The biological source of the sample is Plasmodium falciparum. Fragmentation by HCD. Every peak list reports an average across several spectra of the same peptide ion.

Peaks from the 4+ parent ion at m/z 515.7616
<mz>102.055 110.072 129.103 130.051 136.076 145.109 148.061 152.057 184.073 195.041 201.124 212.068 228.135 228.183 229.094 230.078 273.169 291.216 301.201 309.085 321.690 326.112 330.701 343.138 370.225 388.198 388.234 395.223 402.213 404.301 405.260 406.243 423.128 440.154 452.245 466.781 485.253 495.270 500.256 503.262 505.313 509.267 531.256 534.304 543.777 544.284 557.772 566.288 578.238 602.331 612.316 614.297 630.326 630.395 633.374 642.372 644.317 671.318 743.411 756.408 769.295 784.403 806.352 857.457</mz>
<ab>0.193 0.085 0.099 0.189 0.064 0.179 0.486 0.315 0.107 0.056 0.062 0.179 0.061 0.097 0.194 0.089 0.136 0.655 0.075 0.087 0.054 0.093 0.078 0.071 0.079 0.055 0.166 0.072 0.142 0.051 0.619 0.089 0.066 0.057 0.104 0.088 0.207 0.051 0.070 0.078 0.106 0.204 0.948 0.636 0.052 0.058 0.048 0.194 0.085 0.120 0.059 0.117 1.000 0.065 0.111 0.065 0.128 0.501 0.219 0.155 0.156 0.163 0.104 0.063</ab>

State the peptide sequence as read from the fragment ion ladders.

Given a precursor m/z of 515.7616 and a charge of 4+, the neutral mass equals 2059.017 Da.

The y-ion series, read from the C-terminus, with a start of 19.018 (water plus a proton):
y1 291.216: +272.198 = K(+144.10)
y2 405.260: +114.044 = N
y3 534.304: +129.044 = E
y4 633.374: +99.070 = V
What is left from the last y ion to MH+: 1426.65 = a gap, left open

Beginning at a proton (1.007), read the b ions from the N-terminus:
b1 273.169: +272.162 = Q with the terminal +144.10
b2 402.213: +129.044 = E
b3 531.256: +129.043 = E
b4 630.326: +99.070 = V
b5 743.411: +113.085 = L/I
b6 857.457: +114.046 = N

Between the cleavages of b 857.457 and y 633.374, by the precursor mass: 570.20 = a gap, left open

Together the steps give [iTRAQ4plex]-QEEVLN{570.20}VENK[iTRAQ4plex], with each open stretch written as its mass. Leu and Ile weigh the same, so both are written L.

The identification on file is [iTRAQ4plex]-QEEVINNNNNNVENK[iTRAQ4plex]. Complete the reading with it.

NNNNN accounts for the 570.20 gap (calc. 570.215).
Total: 2059.017 Da calculated, 2059.017 Da from the precursor.

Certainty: almost certain
Ion assignments: 102.055 Imm-E, 145.109 whole tag, 228.135 internal-IN, 229.094 internal-NN, 273.169 b1, 291.216 y1, 343.138 internal-NNN, 388.234 y2-NH3, 402.213 b2, 405.260 y2, 503.262 a3, 531.256 b3, 534.304 y3, 602.331 a4, 612.316 b4-H2O, 630.326 b4, 633.374 y4, 743.411 b5, 857.457 b6